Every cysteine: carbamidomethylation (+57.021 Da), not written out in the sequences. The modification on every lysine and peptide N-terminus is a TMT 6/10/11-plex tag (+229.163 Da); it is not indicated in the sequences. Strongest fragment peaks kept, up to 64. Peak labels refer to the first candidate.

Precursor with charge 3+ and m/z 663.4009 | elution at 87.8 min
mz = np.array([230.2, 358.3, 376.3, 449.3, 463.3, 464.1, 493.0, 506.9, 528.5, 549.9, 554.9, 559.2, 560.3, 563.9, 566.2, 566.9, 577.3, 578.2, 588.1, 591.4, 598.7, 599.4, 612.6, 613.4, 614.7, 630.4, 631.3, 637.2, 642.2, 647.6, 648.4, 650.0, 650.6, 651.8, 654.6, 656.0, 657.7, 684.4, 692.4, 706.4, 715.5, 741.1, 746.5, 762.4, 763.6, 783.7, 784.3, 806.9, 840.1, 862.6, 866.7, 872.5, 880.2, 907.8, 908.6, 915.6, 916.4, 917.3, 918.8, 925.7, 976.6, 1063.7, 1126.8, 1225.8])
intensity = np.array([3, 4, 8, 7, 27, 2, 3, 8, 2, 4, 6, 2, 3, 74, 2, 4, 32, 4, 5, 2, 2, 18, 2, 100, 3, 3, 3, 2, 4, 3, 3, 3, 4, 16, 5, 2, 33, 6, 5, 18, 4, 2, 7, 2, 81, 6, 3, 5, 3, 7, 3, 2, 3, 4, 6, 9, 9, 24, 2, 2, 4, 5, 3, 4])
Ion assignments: {"y1 +K": 376.3, "y2 +S": 463.3, "y3 +N": 577.3, "y5 +VW": 862.6, "y6 +N": 976.6, "y7 +S": 1063.7, "b3 +KAG": 715.5, "b5 +PL": 925.7, "b6++ +S": 506.9, "b7 +N": 1126.8, "b7++": 563.9, "b8 +V": 1225.8, "b8++": 613.4, "b9++ +W": 706.4, "b11++ +NS": 806.9, "y3-NH3": 560.3, "y4-NH3": 746.5, "b5-NH3": 908.6, "y4 or b10++": 763.6, "precursor-H2O+++": 657.7, "y3 iso1": 578.2}
Proposed sequence: KAGPLSNVWNSK (confidence 99%)
PTMs: only the fixed ones
Formula: C82[13C]12H153N20[15N]3O23
Mass error: -0.7 ppm
Explained intensity: 69%
Protein match: dihydropyrimidine dehydrogenase (NADP(+)) (PAPYR_2780, A0ABQ8UP25)
Position in protein: 290-301
Taxon: Paratrimastix pyriformis
Residues whose order the peaks leave open: K1-G3, P4-L5

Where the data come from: The sample was taken from Paratrimastix pyriformis. Sample details: material: cells; tmt channels: differential centrifugation subcellular fractions (LOPIT). Digestion was done with trypsin. For these measurements the instrument was Orbitrap Fusion and fragmentation was done by CID. MS2 resolution: low (0.5 m/z tolerance).